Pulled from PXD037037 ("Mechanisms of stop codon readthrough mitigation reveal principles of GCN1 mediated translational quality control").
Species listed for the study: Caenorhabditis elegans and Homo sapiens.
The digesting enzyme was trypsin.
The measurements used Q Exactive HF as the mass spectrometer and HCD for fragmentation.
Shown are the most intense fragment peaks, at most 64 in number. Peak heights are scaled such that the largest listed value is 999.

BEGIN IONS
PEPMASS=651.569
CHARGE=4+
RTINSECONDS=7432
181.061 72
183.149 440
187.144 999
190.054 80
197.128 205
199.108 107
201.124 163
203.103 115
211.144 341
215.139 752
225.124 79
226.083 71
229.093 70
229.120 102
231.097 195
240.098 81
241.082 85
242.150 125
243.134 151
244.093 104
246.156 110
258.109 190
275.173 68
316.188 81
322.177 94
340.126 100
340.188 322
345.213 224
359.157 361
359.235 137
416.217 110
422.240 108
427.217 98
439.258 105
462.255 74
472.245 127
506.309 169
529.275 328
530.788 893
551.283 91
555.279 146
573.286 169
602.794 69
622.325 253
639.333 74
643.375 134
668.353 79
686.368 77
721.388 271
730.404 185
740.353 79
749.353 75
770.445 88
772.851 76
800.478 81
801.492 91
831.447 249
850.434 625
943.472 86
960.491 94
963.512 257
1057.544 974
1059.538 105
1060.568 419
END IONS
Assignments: 246.156 y2+; 506.309 y4+; 730.404 y6+; 831.447 y7+; 960.491 y8+; 1057.544 y9+; 529.275 y9++; 602.794 y10++; 215.139 b2+; 316.188 b3+; 573.286 b5+; 686.368 b6+; 943.472 b8+; 772.851 y13-NH3++; 197.128 b2-H2O+; 427.217 b4-H2O+; 555.279 b5-H2O+; 187.144 a2+; 201.124 internal EV-CO; 203.103 internal TE-CO; 226.083 internal EN-H2O; 229.093 internal NN; 229.120 internal EV; 231.097 internal TE; 240.098 internal EQ-H2O; 242.150 internal QI; 244.093 internal EN; 258.109 internal EQ; 359.157 internal TEQ
Top hit: TITEQIQEVENNM[Oxidation]PETSHFLAR
Assignment confidence: 99%
Modifications: oxidation on M13
Calculated mass: 2602.2333 Da
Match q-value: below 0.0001
From protein: Vitellogenin-2 (vit-2, P05690)
Species: Caenorhabditis elegans
Measured neutral mass: 2602.247 Da
Residues the ladder does not order: T1-I2, E4-Q5, Q7-E8, V9-N12, S17-H18, F19-L20, A21-R22